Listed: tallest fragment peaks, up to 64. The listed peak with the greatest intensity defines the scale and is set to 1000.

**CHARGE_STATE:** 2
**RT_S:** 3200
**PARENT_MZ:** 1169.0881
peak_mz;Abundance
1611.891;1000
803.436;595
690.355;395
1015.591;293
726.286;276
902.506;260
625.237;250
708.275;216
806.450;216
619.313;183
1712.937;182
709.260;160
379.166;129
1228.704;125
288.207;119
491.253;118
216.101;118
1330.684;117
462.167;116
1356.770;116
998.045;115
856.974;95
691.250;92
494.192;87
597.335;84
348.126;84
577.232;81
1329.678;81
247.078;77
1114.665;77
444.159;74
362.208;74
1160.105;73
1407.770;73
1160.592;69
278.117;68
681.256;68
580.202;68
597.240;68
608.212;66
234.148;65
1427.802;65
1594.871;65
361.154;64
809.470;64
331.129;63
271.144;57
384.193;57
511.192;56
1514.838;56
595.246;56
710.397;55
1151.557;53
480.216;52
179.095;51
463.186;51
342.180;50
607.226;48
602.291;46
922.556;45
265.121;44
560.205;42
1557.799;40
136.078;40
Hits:
1. MDTNYTPSAQNVLVLAQEQSK: 99%
Chemical formula: C99H161N27O36S
Error: +12.8 ppm
Matched intensity: 79%
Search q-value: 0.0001
Observed mass: 2336.162 Da
Order not shown by the fragments: M1-D2, S20-K21
Peak annotations:
y2	234.148
y3	362.208
y4	491.253
y5	619.313
y6	690.355
y7	803.436
y8	902.506
y9	1015.591
y10	1114.665
y11	1228.704
y12	1356.770
y13	1427.802
y14	1514.838
y15	1611.891
y15^2	806.450
y16	1712.937
y16^2	856.974
b2	247.078
b3	348.126
b4	462.167
b5	625.237
b6	726.286
y5-NH3	602.291
y15-NH3	1594.871
b4-H2O	444.159
b5-H2O	607.226
b5-NH3	608.212
b6-H2O	708.275
b6-NH3	709.260
a5	597.240
TN internal	216.101
YT internal	265.121
NY internal	278.117
DTN internal	331.129
QNV internal	342.180
TNY-H2O internal	361.154
TNY internal	379.166
PSAQ internal	384.193
TNYT internal	480.216
DTNY internal	494.192
imm(Y)	136.078

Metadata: Conditions of this sample: material: bacterial cells; medium: meat simulation medium; time: exponential growth phase. Enzyme used for proteolysis: trypsin. MS instrument: Q Exactive HF-X | fragmentation: HCD.